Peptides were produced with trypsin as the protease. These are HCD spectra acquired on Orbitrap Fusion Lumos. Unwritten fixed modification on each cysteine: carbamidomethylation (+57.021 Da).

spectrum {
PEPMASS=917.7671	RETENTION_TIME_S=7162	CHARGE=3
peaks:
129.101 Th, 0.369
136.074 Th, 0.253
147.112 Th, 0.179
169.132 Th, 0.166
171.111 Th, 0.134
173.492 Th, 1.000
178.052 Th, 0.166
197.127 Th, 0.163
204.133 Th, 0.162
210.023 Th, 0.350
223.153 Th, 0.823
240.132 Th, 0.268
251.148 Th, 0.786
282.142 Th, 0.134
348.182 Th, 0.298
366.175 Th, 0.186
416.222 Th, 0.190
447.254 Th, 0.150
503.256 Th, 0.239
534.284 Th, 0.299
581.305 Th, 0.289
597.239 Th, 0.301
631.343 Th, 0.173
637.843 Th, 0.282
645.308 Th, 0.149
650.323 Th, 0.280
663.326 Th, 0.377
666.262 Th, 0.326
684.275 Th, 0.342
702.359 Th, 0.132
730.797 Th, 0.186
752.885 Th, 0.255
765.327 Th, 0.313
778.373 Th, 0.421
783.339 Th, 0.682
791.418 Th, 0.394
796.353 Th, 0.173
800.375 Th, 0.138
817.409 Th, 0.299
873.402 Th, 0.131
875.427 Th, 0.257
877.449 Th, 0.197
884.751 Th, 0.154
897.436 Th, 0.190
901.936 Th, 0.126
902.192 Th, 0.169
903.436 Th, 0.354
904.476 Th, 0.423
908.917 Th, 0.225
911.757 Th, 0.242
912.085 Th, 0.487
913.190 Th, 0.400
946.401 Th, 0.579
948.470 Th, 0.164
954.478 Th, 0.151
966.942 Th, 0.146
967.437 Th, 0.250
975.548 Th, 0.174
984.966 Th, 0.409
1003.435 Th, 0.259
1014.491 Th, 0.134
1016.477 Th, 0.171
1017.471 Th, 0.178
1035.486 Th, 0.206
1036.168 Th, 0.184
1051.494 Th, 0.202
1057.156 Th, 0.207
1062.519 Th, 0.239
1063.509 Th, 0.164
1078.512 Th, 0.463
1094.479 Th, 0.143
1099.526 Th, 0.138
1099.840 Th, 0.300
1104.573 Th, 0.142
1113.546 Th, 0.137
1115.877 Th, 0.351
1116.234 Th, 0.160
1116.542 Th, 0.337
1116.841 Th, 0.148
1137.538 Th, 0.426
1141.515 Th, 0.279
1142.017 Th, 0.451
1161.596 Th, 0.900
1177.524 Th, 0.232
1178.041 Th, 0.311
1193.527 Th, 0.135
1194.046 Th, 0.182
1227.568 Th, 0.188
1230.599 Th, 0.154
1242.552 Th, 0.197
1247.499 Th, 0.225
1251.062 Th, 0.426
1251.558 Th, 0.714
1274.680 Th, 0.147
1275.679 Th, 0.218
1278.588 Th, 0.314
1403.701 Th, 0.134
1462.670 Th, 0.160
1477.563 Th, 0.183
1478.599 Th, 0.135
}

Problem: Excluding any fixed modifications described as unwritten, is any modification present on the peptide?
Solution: Yes. Reportable: deamidation on N10.

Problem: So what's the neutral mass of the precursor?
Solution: 2750.279 Da, from (m/z − 1.00728) × 3.

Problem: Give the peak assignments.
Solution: 147.112 -> y1+ +K | 204.133 -> y2+ +G | 348.182 -> y4+ +GS | 447.254 -> y5+ +V | 534.284 -> y6+ +S | 663.326 -> y7+ +E | 791.418 -> y8+ +K | 975.548 -> y10+ +AL | 1104.573 -> y11+ +E | 1161.596 -> y12+ +G | 581.305 -> y12++ | 1274.680 -> y13+ +I | 637.843 -> y13++ | 1403.701 -> y14+ +E | 702.359 -> y14++ | 752.885 -> y15++ +T | 817.409 -> y16++ +E | 903.436 -> y18++ +GN(deam) | 984.966 -> y19++ +Y | 1113.546 -> y22++ +ASV | 1251.062 -> y24++ +DC | 251.148 -> b2+ +HI | 366.175 -> b3+ +D | 597.239 -> b5+ +CA | 684.275 -> b6+ +S | 783.339 -> b7+ +V | 946.401 -> b8+ +Y | 1003.435 -> b9+ +G | 1247.499 -> b11+ +N(deam)E | 1477.563 -> b13+ +TE | 129.101 -> y1-H2O+ | 645.308 -> y7-H2O+ | 1242.552 -> y24-NH3++ | 666.262 -> b6-H2O+ | 765.327 -> b7-H2O+ | 1193.527 -> b22-H2O++ | 1194.046 -> b22-NH3++ | 223.153 -> a2+ | 911.757 -> precursor-H2O+++ | 912.085 -> precursor-NH3+++ | 171.111 -> internal-IG | 136.074 -> imm(Y) | 1251.558 -> y24++ isotope | 1275.679 -> y13+ isotope

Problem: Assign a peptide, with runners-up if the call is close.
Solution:
1. HIDCASVYGN(deam)ETEIGEALKESVGSGK, very likely

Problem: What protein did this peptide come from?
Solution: Aldo-keto reductase family 1 member A1 (Akr1a1, Q9JII6), residues 43 to 68 (other genes whose proteins hold it: 1).

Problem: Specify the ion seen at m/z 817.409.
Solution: Peak at m/z 817.409, assigned y16++: the last 16 residues (ETEIGEALKESVGSGK), charge 2+.